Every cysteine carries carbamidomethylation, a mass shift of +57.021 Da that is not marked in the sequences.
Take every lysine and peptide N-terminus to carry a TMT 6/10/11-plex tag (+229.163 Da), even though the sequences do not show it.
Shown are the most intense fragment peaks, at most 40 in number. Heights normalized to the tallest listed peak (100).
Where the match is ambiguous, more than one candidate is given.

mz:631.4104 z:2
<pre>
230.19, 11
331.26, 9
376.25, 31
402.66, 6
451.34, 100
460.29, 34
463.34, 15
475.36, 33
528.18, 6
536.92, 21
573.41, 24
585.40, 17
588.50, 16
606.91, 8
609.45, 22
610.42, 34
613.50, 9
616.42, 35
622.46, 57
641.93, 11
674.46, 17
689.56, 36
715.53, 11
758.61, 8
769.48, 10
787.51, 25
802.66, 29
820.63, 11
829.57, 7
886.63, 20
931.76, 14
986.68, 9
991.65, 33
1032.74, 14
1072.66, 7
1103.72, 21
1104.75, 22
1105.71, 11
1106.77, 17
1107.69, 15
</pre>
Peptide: TEITIVK
Confidence: 99%
Chemical formula: C52[13C]8H106N10[15N]2O16
Calculated monoisotopic mass: 1260.8059 Da
Bond coverage: 6 of 6
Protein: Septin-9 (SEPTIN9, Q9UHD8)
Position in protein: 150-156
Protein's organism: Homo sapiens
Precursor neutral mass: 1260.806 Da
Annotated peaks:
  331.26 b1+
  376.25 y1+
  460.29 b2+
  475.36 y2+
  573.41 b3+
  588.50 y3+
  622.46 precursor-H2O++
  674.46 b4+
  689.56 y4+
  769.48 b5-H2O+
  787.51 b5+
  802.66 y5+
  886.63 b6+
  931.76 y6+

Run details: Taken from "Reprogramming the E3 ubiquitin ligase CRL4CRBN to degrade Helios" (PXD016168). Taxonomy: Homo sapiens. Recorded for this sample: run type: fraction series; strain: Jurkat; material: cells; health: T-cell acute lymphoblastic leukemia cell line; time: 4 hours; tmt channels: vehicle (DMSO) x3, ALV1 1 µM, ALV2 1 µM; fraction: 17. Proteolytic enzyme: trypsin. Peptides were fragmented with CID and the spectra were recorded on Orbitrap Fusion Lumos. Fragment m/z values are accurate only to about 0.5.